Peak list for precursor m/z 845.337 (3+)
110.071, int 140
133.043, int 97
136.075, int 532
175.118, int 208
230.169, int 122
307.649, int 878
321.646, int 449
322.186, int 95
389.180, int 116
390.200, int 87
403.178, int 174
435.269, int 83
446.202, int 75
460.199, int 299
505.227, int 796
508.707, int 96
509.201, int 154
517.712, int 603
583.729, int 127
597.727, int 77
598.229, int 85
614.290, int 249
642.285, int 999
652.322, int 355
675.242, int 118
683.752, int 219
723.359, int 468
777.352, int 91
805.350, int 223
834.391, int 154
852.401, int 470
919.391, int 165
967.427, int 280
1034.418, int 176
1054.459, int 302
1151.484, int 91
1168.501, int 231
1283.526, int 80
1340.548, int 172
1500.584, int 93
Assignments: 175.118 is y1 +R | 322.186 is y2 +F | 435.269 is y3 +L | 652.322 is y5 +GC[+57.0215] | 723.359 is y6 +A | 852.401 is y7 +E | 967.427 is y8 +D | 1054.459 is y9 +S | 1168.501 is y10 +N | 1283.526 is y11 +D | 1340.548 is y12 +G | 1500.584 is y13 +C[+57.0215] | 390.200 is b1 +[+229.1629]-C[+57.0215] | 505.227 is b2 +D | 642.285 is b3 +H | 321.646 is b3(2+) | 805.350 is b4 +Y | 403.178 is b4(2+) | 919.391 is b5 +N | 460.199 is b5(2+) | 1034.418 is b6 +D | 517.712 is b6(2+) | 597.727 is b7(2+) +C[+57.0215] | 683.752 is b9(2+) +GD | 834.391 is y7-H2O | 1151.484 is y10-NH3 | 508.707 is b6-H2O(2+) | 509.201 is b6-NH3(2+) | 675.242 is b9-NH3(2+) | 614.290 is a3 | 777.352 is a4 | 110.071 is immonium H | 133.043 is immonium C(cam) | 136.075 is immonium Y | 230.169 is intact tag | 598.229 is b7(2+) M+1
Interpretation: [+229.1629]-C[+57.0215]DHYNDC[+57.0215]GDNSDEAGC[+57.0215]LFR (0.99)
Elemental formula: C98[13C]4H149N30[15N]O39S3 | Matched intensity: 88% | Protein match: EGF-like domain-containing protein (LRP2, A0ABI8A380) | Position in protein: 2760-2778 | Protein's organism: Felis catus | Neutral mass: 2532.989 Da | Order not fixed by the main ion series: G15-C16

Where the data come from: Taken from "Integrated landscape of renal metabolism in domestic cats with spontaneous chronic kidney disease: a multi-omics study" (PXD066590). Biological source: Felis catus. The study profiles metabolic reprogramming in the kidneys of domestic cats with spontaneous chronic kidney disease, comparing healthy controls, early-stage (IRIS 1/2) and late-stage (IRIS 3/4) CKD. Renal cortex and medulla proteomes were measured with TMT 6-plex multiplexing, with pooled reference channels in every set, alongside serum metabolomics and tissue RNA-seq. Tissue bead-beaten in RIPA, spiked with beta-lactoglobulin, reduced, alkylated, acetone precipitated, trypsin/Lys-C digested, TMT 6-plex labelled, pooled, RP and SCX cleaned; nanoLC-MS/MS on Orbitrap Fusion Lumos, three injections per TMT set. Recorded for this sample: material: kidney cortex. Digestion: trypsin. These spectra were measured on Orbitrap Fusion Lumos.